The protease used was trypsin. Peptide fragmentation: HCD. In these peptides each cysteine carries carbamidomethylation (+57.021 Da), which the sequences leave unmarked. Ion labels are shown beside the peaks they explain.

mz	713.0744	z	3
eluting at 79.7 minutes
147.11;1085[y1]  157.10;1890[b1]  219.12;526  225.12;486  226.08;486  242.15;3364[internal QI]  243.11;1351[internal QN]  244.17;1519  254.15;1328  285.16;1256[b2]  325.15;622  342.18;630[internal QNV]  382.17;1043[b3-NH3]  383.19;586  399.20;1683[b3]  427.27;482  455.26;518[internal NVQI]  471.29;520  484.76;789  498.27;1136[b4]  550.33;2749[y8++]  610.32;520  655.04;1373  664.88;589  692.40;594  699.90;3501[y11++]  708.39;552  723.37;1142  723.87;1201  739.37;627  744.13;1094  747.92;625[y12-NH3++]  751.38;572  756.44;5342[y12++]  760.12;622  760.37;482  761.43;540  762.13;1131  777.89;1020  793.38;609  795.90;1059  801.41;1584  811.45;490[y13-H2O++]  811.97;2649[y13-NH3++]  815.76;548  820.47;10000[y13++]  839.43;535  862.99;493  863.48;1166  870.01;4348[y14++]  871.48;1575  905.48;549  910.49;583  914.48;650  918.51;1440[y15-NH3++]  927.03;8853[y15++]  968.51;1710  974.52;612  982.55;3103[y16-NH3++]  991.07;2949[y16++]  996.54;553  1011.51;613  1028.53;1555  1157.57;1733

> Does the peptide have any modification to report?
Yes. Modification list: carbamylation on the N-terminus.

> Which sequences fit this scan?
1. (+43.01)-LQNVQIALDYLRHRQVK | 99%

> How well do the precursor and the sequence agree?
The mass error is +4.6 ppm, as the calculated m/z is 713.0711.